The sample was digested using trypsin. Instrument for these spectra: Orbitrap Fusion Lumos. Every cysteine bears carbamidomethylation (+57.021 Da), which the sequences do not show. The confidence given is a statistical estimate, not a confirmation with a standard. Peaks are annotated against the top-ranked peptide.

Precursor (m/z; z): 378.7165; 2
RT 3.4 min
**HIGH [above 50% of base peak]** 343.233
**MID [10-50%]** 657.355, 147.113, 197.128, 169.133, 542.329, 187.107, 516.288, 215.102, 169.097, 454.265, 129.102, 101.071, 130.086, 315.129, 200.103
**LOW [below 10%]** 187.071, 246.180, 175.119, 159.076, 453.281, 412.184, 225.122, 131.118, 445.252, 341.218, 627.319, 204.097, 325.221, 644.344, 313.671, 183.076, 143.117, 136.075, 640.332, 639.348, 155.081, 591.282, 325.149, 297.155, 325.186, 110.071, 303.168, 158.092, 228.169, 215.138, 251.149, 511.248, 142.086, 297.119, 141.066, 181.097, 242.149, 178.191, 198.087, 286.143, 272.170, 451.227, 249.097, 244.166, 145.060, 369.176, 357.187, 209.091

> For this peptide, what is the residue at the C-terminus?
K = lysine.

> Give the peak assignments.
y(1)+ = 147.113, y(2)+ = 246.180, y(3)+ = 343.233, y(5)+ = 542.329, y(6)+ = 657.355, b(2)+ = 215.102, b(3)+ = 286.143, b(5)+ = 511.248, y(1)-H2O+ = 129.102, y(1)-NH3+ = 130.086, y(2)-H2O+ = 228.169, y(3)-H2O+ = 325.221, y(4)-H2O+ = 453.281, y(4)-NH3+ = 454.265, y(6)-H2O+ = 639.348, y(6)-NH3+ = 640.332, a(2)+ = 187.107, int(DA-CO) = 159.076, int(PV-CO) = 169.133, int(DA) = 187.071, int(PV) = 197.128, int(AQ) = 200.103, int(AQP) = 297.155, int(DAQ) = 315.129, int(QPV) = 325.186, int(DAQP) = 412.184, Q immonium = 101.071

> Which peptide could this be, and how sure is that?
VDAQPVK, very strong, 99%

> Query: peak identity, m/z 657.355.
m/z: 657.355 | Ion: y(6)+ | Description: the last 6 residues (DAQPVK), charge 1+

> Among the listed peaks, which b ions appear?
b2, b3 and b5.